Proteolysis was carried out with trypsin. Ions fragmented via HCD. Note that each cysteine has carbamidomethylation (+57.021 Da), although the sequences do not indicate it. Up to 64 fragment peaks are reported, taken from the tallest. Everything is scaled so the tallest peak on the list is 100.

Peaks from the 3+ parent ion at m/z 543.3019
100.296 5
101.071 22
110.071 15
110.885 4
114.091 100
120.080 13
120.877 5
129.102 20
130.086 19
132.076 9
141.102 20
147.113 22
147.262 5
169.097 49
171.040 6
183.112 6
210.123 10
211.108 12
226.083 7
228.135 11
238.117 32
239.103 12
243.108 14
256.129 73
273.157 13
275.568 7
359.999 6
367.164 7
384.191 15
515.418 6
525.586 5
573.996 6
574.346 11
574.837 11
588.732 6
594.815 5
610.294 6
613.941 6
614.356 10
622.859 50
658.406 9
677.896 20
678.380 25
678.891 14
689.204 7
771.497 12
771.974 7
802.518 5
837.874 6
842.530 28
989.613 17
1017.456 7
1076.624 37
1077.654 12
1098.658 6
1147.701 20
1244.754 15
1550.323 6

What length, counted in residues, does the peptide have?
Number of residues: 15.

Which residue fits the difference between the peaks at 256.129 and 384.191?
Between the peaks lies a gap of 128.062, matching glutamine (Q), for which the residue mass is 128.059.

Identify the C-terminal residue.
Lysine, K.

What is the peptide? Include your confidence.
[Acetyl]-VNQPASFAIRLNGAK - firm

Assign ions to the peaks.
m/z 101.071: immonium Q
m/z 114.091: a1
m/z 120.080: immonium F
m/z 129.102: y1-18
m/z 130.086: y1-17
m/z 141.102: internal PA-28
m/z 147.113: y1
m/z 169.097: internal PA
m/z 228.135: a2
m/z 238.117: b2-18
m/z 239.103: b2-17
m/z 243.108: internal NQ
m/z 256.129: b2
m/z 367.164: b3-17
m/z 384.191: b3
m/z 574.346: y11^2
m/z 614.356: y12-17^2
m/z 622.859: y12^2
m/z 658.406: y6
m/z 677.896: y13-18^2
m/z 678.380: y13-17^2
m/z 771.497: y7
m/z 842.530: y8
m/z 989.613: y9
m/z 1076.624: y10

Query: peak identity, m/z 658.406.
You are looking at y6 at m/z 658.406, which corresponds to the last 6 residues (RLNGAK), charge 1+.